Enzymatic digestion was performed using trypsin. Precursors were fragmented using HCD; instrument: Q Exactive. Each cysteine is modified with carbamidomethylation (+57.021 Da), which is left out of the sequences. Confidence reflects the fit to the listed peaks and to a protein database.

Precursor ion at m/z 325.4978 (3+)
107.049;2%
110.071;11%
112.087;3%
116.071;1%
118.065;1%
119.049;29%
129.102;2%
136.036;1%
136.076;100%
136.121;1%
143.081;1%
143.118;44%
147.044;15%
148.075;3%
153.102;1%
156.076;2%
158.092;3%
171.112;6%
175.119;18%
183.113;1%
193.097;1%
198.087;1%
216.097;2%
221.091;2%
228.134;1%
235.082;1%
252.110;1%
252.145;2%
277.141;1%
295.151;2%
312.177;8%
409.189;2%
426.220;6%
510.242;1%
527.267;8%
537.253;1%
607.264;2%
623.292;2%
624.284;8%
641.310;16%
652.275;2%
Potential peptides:
  YGLNTNHR 99%
PTMs: none
Precursor error: -1.4 ppm
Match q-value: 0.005
Stretches of unproven order: Y1-G2
Peak annotations:
110.07  Imm-H
112.09  Imm-R-NH3
136.08  Imm-Y
143.12  GL-CO internal
158.09  y1-NH3+
171.11  GL internal
175.12  y1+
193.10  a2+
198.09  NT-H2O internal
216.10  NT internal
221.09  b2+
228.13  LN internal
252.11  NH internal
295.15  y2-NH3+
312.18  y2+
409.19  y3-NH3+
426.22  y3+
510.24  y4-NH3+
527.27  y4+
624.28  y5-NH3+
641.31  y5+